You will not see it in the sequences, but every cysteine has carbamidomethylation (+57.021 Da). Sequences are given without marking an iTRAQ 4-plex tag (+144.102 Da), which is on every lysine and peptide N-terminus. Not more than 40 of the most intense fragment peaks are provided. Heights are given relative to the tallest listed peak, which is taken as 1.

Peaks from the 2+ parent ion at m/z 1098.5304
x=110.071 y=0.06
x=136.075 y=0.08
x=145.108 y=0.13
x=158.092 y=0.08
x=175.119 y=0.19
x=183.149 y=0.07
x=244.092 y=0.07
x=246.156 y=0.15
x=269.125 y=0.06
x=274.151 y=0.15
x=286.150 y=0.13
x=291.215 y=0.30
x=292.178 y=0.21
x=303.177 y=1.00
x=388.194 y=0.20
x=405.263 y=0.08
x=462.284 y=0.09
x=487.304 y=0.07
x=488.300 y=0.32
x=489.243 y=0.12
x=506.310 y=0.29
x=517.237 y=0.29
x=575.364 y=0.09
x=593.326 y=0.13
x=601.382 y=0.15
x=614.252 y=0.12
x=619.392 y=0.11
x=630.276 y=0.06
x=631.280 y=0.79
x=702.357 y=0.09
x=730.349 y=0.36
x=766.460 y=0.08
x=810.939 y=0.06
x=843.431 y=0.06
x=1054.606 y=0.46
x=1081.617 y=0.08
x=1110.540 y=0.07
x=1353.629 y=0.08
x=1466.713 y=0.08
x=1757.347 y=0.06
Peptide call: ENENVINEYSSILEDQR
Certainty: confident
Chemical formula: C89[13C]3H146N25[15N]O36
Share of listed intensity explained: 60%
Backbone bonds with an ion: 9 of 16
Species: Mus musculus
Observed mass: 2195.046 Da
Annotation:
x=110.071 y=0.06 "?"
x=136.075 y=0.08 "immonium Y"
x=145.108 y=0.13 "whole tag"
x=158.092 y=0.08 "y(1)-NH3"
x=175.119 y=0.19 "y(1)"
x=183.149 y=0.07 "?"
x=244.092 y=0.07 "int(NE)"
x=246.156 y=0.15 "a(1)"
x=269.125 y=0.06 "?"
x=274.151 y=0.15 "b(1)"
x=286.150 y=0.13 "y(2)-NH3"
x=291.215 y=0.30 "?"
x=292.178 y=0.21 "?"
x=303.177 y=1.00 "y(2)"
x=388.194 y=0.20 "b(2)"
x=405.263 y=0.08 "?"
x=462.284 y=0.09 "?"
x=487.304 y=0.07 "?"
x=488.300 y=0.32 "?"
x=489.243 y=0.12 "a(3)"
x=506.310 y=0.29 "?"
x=517.237 y=0.29 "b(3)"
x=575.364 y=0.09 "?"
x=593.326 y=0.13 "?"
x=601.382 y=0.15 "?"
x=614.252 y=0.12 "b(4)-NH3"
x=619.392 y=0.11 "?"
x=630.276 y=0.06 "?"
x=631.280 y=0.79 "b(4)"
x=702.357 y=0.09 "a(5)"
x=730.349 y=0.36 "b(5)"
x=766.460 y=0.08 "?"
x=810.939 y=0.06 "?"
x=843.431 y=0.06 "b(6)"
x=1054.606 y=0.46 "?"
x=1081.617 y=0.08 "?"
x=1110.540 y=0.07 "y(9)"
x=1353.629 y=0.08 "y(11)"
x=1466.713 y=0.08 "y(12)"
x=1757.347 y=0.06 "?"

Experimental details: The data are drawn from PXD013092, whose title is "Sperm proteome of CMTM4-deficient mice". The biological material was derived from Mus musculus. Experimental condition: material: sperm; itraq mix: Cmtm4 knockout and wild type. Proteins were subjected to digestion with trypsin. Tandem mass spectra were obtained on Q Exactive.